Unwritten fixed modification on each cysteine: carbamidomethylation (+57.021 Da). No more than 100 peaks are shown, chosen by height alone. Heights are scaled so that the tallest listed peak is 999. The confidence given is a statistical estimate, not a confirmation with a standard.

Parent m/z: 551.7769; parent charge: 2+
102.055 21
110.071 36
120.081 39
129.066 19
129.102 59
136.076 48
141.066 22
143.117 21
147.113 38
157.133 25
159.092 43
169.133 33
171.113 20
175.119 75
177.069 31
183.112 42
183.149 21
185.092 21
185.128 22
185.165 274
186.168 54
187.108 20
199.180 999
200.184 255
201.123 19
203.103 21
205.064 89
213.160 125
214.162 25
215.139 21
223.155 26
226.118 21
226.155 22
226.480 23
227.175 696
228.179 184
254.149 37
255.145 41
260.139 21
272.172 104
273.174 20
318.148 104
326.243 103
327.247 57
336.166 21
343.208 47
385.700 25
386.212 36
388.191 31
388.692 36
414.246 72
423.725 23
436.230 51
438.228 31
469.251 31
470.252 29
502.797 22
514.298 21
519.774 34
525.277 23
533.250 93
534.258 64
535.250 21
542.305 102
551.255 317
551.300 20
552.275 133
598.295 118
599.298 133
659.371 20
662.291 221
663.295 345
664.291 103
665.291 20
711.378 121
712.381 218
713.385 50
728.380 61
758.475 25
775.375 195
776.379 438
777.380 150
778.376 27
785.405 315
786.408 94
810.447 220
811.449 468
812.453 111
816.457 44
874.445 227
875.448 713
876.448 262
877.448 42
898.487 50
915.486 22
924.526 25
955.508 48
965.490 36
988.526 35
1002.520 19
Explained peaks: b2-CH4SO at 141.07, W immonium at 159.09, y1 at 175.12, a2 at 177.07, b2 at 205.06, b3-CH4SO at 254.15, y2-NH3 at 255.15, y2 at 272.17, y2+i at 273.17, b3 at 318.15, y3 at 343.21, y4 at 414.25, parent-CH4SO(2+) at 519.77, y5-NH3 at 525.28, y5 at 542.31, y6 at 728.38, y7 at 785.41, y7+i at 786.41, y8 at 898.49, y9 at 955.51
ID: M(ox)GLGWQAAPR (good, 90%)
Chemical formula: C48H75N15O13S | Precursor error: +0.3 ppm | Bond coverage: 9 of 9 | From protein: Export associated protein (C0Q91_25720, A0A2A2UCK8) | Location: 26-35 | Residues whose order the peaks leave open: none
Likely interfering peptide: IIVIEM(ox)NPR (2+, m/z 550.81): b2 at 227.18, b3 at 326.24, y3 at 386.21, y4 at 533.25, y5 at 662.29, y6 at 775.38, y7 at 874.45

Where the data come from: enzyme=trypsin. Note that the data were acquired on Orbitrap Exploris 480 with HCD fragmentation.